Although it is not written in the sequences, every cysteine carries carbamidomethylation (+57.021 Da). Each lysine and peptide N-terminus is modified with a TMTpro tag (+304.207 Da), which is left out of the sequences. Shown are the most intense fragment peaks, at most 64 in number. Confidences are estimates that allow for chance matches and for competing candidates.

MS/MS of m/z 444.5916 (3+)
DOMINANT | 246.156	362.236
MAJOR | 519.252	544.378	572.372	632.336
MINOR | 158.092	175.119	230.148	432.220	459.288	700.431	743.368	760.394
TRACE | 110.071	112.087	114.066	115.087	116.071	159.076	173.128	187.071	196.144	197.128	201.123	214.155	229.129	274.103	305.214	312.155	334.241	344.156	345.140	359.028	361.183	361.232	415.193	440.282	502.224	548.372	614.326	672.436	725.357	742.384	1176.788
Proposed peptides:
1. GPIQLSADAR [firm, 99%]
Formula: C51[13C]7H99N15[15N]2O18 | Theoretical neutral mass: 1330.7530 Da | Intensity explained: 93% | Cleavages seen: 9 of 9 | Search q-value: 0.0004 | From protein: Microtubule-associated protein 6 (Map6, Q63560) | Location: 202-211 | Stretches of unproven order: none
Annotated peaks: 362.236 b1; 246.156 y2; 572.372 b3; 519.252 y5; 632.336 y6; 544.378 a3; 700.431 b4; 743.368 y7-NH3; 760.394 y7; 175.119 y1; 432.220 y4; 459.288 b2; 158.092 y1-NH3; 229.129 y2-NH3; 361.183 y3; 274.103 int SAD; 742.384 y7-H2O; 672.436 a4; 344.156 y3-NH3; 159.076 int SA; 305.214 cleaved tag; 334.241 a1; 187.071 int AD; 502.224 y5-NH3; 614.326 y6-H2O; 201.123 int LS; 345.140 int SADA; 173.128 int LS-CO; 112.087 Imm-R-NH3; 415.193 y4-NH3

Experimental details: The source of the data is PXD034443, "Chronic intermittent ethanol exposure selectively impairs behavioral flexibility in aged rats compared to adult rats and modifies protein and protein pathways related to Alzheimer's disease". The sample was sourced from Rattus norvegicus. Conditions of this sample: material: hippocampus; time: aged (70 weeks old at start); tmt mix: ethanol gavage and water gavage rats; fraction: 2. The proteins were cleaved with trypsin. Spectra from Q Exactive HF.